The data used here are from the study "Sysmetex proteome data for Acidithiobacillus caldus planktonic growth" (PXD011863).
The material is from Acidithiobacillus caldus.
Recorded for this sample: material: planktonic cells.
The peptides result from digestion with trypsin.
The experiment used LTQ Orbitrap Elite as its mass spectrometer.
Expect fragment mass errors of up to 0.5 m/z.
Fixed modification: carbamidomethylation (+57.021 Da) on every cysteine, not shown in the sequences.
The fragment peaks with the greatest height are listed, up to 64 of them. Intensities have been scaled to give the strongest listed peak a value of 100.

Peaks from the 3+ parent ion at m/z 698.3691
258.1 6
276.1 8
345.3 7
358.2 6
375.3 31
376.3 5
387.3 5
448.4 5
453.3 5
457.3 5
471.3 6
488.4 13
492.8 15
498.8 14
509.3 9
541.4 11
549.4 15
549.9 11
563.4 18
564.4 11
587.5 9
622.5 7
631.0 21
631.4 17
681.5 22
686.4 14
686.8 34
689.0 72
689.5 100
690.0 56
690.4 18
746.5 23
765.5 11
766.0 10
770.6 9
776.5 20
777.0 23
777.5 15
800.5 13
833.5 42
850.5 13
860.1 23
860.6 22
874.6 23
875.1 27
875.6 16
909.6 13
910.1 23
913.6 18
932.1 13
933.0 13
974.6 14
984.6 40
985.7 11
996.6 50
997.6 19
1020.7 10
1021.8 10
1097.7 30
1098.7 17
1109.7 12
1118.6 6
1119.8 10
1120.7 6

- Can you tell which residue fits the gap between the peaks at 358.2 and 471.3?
  A gap of 113.1 fits leucine or isoleucine (L/I), residue mass 113.1.

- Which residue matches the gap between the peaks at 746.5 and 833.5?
  Observed difference: 87.0. Matching residue: serine (S). Residue mass: 87.0.

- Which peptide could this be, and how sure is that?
  VEELLDTIAIYSEELVEK
Probability: 99%

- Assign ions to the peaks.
  y2	276.1
y3	375.3
y4	488.4
y6	746.5
y7	833.5
y8	996.6
y9	1109.7
b3	358.2
b4	471.3
b7	800.5
b8	913.6
b9	984.6
b9(2+)	492.8
b10	1097.7
b10(2+)	549.4
b11(2+)	631.0
b16(2+)	909.6
y12-H2O(2+)	689.0
b4-H2O	453.3
b6-H2O	681.5
y3 M+1	376.3
b9 M+1	985.7
b10 M+1	1098.7

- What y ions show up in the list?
  y2, y3, y4, y6, y7, y8 and y9.

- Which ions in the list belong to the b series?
  b3, b4, b7, b8, b9, b10, b11 and b16.

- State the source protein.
  YtxH domain-containing protein (BAE30_15840, A0A1E7YS30), residues 67 to 84 (shared; other genes: 1).